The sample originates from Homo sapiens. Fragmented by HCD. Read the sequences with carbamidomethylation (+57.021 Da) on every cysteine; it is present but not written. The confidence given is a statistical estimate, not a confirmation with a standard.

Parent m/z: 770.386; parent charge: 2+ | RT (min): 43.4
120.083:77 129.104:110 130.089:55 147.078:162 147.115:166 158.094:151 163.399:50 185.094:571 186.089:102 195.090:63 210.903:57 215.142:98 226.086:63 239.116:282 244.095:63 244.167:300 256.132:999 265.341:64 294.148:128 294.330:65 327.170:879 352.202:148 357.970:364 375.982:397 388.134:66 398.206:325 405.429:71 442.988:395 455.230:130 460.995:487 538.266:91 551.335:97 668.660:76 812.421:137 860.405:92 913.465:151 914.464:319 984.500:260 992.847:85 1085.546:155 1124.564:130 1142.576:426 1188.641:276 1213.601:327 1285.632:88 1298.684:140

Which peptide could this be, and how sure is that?
1. (+42.01)-AAAAAGTATSQRFFQ: 0.99

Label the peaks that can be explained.
120.083,F immonium
147.078,y1
185.094,b2
256.132,b3
294.148,y2
327.170,b4
398.206,b5
455.230,b6
538.266,b7-H2O
812.421,y6
913.465,y7
984.500,y8
1085.546,y9
1124.564,y10-H2O
1142.576,y10
1213.601,y11

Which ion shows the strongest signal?
That's b3 at m/z 256.132, in other words the first 3 residues (AAA), charge 1+.

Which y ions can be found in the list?
y1, y2, y6, y7, y8, y9, y10 and y11.

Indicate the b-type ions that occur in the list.
b2, b3, b4, b5 and b6.

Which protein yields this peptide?
Protein SGT1 homolog (SUGT1, Q9Y2Z0), residues 2 to 16.